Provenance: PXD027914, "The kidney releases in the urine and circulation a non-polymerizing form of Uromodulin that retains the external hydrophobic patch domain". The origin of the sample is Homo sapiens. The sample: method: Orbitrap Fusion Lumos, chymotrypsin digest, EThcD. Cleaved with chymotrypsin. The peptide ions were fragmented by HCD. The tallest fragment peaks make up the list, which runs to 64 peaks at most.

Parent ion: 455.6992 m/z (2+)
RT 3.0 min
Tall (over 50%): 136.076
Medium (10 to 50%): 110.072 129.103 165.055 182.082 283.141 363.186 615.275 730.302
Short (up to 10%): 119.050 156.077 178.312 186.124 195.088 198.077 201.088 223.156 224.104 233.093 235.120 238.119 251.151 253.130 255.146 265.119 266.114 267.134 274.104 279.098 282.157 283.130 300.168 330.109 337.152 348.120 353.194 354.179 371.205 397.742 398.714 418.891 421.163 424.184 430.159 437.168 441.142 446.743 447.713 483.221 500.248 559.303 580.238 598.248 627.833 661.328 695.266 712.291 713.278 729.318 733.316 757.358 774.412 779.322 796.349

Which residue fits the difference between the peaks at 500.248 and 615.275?
Difference 115.027, in line with aspartate (D) (residue mass 115.027).

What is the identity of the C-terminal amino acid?
The residue is tyrosine (Y).

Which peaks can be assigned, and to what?
136.076 [Y immonium]; 182.082 [y1+]; 186.124 [internal GK]; 201.088 [internal AE]; 279.098 [y2-NH3+]; 282.157 [b3-H2O+]; 283.141 [b3-NH3+]; 300.168 [b3+]; 353.194 [b4-H2O+]; 354.179 [b4-NH3+]; 371.205 [b4+]; 430.159 [internal AEDN]; 483.221 [b5-NH3+]; 500.248 [b5+]; 598.248 [b6-NH3+]; 615.275 [b6+]; 712.291 [b7-NH3+]; 729.318 [b7+]; 779.322 [y7-NH3+]; 796.349 [y7+]

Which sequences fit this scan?
  NGKAEDNY	near certain